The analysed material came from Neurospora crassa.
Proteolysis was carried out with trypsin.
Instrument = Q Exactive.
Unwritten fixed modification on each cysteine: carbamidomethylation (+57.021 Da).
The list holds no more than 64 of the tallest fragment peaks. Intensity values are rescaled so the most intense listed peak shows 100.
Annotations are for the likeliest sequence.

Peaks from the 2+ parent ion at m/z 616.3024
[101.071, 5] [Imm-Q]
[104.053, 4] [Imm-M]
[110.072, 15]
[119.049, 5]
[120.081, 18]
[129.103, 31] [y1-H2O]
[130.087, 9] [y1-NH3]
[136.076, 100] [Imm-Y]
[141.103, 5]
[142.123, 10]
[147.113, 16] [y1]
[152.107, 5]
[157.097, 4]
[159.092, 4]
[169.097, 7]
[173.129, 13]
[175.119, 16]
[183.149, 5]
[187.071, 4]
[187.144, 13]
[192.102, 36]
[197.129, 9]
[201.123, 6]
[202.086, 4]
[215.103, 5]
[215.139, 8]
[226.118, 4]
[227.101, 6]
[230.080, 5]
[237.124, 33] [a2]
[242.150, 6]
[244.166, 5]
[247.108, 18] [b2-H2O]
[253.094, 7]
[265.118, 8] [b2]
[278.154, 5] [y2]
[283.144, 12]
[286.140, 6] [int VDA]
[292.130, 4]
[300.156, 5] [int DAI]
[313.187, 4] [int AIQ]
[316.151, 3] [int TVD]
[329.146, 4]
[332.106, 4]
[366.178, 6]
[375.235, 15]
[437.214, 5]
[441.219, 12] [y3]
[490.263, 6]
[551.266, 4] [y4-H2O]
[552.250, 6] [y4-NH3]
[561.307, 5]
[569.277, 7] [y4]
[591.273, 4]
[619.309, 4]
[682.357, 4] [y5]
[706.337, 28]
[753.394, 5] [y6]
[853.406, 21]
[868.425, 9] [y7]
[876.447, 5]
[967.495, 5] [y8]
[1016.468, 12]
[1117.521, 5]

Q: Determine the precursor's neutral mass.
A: The value is 1230.590 Da, the product of (m/z − 1.00728) and 2.

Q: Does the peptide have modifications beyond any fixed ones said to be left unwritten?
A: No, nothing to report.

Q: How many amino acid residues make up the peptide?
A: The peptide is 10 residues long.

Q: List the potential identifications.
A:
#1 YTVDAIQYMK 99%

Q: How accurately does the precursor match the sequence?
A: The expected m/z is 616.3050, making the error -4.2 ppm.